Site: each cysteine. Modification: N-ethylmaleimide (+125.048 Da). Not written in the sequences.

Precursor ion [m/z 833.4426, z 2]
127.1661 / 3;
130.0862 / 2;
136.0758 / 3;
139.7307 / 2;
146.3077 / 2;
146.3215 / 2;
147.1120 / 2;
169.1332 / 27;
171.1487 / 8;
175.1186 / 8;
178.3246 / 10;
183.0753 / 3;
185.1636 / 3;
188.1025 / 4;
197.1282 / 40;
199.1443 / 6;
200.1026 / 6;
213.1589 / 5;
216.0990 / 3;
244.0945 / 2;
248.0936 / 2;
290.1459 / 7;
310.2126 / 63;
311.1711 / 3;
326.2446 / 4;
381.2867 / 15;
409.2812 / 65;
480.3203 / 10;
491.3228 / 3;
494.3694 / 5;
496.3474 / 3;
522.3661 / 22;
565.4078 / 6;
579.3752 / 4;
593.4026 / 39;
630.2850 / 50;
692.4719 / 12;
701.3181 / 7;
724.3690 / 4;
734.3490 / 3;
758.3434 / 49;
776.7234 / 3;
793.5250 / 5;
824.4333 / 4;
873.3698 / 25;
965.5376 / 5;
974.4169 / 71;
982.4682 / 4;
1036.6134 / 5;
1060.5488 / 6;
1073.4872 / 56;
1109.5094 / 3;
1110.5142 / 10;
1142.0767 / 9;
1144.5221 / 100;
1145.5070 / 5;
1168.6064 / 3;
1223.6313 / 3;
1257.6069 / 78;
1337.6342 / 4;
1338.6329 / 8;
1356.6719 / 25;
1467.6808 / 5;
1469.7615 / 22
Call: PVLVIAVTDGAPGGEDR, probability 0.99
Mods: none
Molecular formula: C72H120N20O25
Theoretical neutral mass: 1664.8733 Da
Explained intensity: 84%
Bond coverage: 12 of 16
Residues whose order the peaks leave open: P1-V2, P12-E15
Identified fragments: {"169.13": "a2", "175.12": "y1", "185.16": "internal-VL-CO", "197.13": "b2", "213.16": "internal-VL", "244.09": "internal-DGA", "290.15": "y2", "310.21": "b3", "326.24": "internal-LVI", "381.29": "a4", "409.28": "b4", "494.37": "a5", "522.37": "b5", "565.41": "a6", "593.40": "b6", "630.29": "y6", "692.47": "b7", "701.32": "y7", "758.34": "y8", "793.53": "b8", "824.43": "parent-H2O++", "873.37": "y9", "974.42": "y10", "1036.61": "b11", "1073.49": "y11", "1144.52": "y12", "1257.61": "y13", "1356.67": "y14", "1469.76": "y15"}

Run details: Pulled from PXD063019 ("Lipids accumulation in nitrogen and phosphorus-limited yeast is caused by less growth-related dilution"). Organisms in this study: Yarrowia lipolytica and Rhodotorula toruloides. Proteolysis: trypsin. Dissociation method: HCD.